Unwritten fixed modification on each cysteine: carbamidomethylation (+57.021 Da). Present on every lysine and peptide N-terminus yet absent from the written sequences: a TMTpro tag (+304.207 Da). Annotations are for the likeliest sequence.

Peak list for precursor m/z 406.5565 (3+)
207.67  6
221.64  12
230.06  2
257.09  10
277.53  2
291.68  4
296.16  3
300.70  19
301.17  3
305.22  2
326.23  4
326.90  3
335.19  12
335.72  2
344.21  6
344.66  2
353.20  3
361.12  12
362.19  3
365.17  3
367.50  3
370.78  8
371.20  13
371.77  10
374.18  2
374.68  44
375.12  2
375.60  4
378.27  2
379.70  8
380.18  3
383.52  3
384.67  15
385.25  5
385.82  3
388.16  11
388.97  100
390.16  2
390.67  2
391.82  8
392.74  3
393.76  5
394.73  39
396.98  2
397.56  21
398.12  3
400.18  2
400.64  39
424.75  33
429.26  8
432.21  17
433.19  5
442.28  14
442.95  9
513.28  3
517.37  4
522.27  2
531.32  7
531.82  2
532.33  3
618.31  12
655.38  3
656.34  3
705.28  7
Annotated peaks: 361.12 is y3 +GER; 432.21 is y4 +A; 531.32 is y5 +V; 618.31 is y6 +S; 705.28 is y7 +S; 353.20 is y7^2; 388.97 is y8^2 +A; 442.28 is b1 +H; 221.64 is b1^2; 393.76 is b5^2; 429.26 is b6^2 +A; 522.27 is b8^2 +GE; 379.70 is y8-18^2; 335.19 is b4-18^2; 384.67 is b5-18^2; 257.09 is b2^2 or y5-18^2; 300.70 is b3^2 or y6-18^2; 400.64 is p-18^3; 362.19 is y3 13C; 433.19 is y4 13C
Best candidate: HASSVAGER
Confidence in the match: 99%
Not ruled out: none close
Mods: only the fixed ones
Theoretical neutral mass: 1216.6485 Da
Precursor error: -0.7 ppm
Backbone bonds with an ion: 7 of 8
Protein match: Methyltransferase (KY5_6657, A0A291QJQ8)
Protein positions: 219-227
Organism: Streptomyces formicae
Observed mass: 1216.648 Da
Order not fixed by the main ion series: G7-E8

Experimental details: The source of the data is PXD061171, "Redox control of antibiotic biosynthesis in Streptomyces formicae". Derived from Streptomyces formicae. The protease here was trypsin. Spectra from Orbitrap Eclipse, fragmentation method CID. Fragment m/z values are accurate only to about 0.5.